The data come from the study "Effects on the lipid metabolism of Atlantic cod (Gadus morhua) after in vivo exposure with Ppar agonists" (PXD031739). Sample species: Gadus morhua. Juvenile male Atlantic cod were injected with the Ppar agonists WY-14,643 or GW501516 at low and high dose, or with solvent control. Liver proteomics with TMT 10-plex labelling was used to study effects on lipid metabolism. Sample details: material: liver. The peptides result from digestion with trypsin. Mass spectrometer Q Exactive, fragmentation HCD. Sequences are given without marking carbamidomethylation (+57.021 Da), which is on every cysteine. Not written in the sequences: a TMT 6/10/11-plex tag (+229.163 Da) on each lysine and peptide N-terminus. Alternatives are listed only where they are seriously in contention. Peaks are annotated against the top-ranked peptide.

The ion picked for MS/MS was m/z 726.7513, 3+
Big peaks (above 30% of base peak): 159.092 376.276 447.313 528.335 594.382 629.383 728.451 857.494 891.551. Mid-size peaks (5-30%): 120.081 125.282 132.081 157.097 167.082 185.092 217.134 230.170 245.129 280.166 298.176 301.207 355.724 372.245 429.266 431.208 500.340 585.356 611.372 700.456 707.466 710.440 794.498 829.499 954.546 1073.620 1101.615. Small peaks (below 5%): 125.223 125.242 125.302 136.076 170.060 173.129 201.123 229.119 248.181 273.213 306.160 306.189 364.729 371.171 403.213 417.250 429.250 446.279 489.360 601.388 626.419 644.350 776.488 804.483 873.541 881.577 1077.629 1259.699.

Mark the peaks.
y1 +K (376.276) | y2 +A (447.313) | y3 +F (594.382) | y4 +L (707.466) | y5 +S (794.498) | y6 +P (891.551) | y6^2+ (446.279) | y7 +W (1077.629) | b1 +A (301.207) | b2 +A (372.245) | b3 +G (429.266) | b4 +V (528.335) | b5 +T (629.383) | b6 +V (728.451) | b7 +E (857.494) | b8 +P (954.546) | b9 +F (1101.615) | y5-H2O (776.488) | y6-H2O (873.541) | b5-H2O (611.372) | b6-H2O (710.440) | a1 (273.213) | a4 (500.340) | a5 (601.388) | a6 (700.456) | a7 (829.499) | a9 (1073.620) | internal GV (157.097) | internal PS-H2O (167.082) | internal VT-CO (173.129) | internal PS (185.092) | internal VT (201.123) | internal PF-CO (217.134) | internal VE (229.119) | internal PF (245.129) | internal PSL-H2O (280.166) | internal PSL (298.176) | internal WPS (371.171) | internal PFW (431.208) | imm(F) (120.081) | imm(W) (159.092) | intact tag (230.170)

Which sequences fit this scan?
- AAGVTVEPFWPSLFAK (99%)

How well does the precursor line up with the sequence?
Computed m/z 726.7503, giving +1.4 ppm error.

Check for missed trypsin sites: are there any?
No missed sites.